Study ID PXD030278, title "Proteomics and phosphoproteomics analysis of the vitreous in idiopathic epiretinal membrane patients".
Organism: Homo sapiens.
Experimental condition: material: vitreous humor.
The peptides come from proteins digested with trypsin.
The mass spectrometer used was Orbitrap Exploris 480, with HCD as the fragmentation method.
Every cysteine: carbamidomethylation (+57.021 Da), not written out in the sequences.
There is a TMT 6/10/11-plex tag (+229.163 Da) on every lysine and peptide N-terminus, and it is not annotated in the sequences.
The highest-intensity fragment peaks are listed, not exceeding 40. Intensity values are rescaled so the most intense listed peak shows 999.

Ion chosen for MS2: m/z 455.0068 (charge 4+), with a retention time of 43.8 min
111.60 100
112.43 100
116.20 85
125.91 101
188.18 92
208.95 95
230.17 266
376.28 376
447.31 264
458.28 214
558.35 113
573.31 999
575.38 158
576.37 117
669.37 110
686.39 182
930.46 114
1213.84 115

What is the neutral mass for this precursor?
1815.998 Da; that is (m/z − 1.00728) times 4.

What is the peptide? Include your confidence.
LN(+0.98)DLEDALQQAK 0.98

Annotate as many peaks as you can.
376.28: y1
447.31: y2
575.38: y3
458.28: b2
573.31: b3
686.39: b4
930.46: b6
669.37: b4-NH3
230.17: whole tag

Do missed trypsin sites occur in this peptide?
There are none.

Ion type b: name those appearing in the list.
b2, b3, b4 and b6.

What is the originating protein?
Keratin, type II cytoskeletal 1 (KRT1, P04264), residues 444 to 455.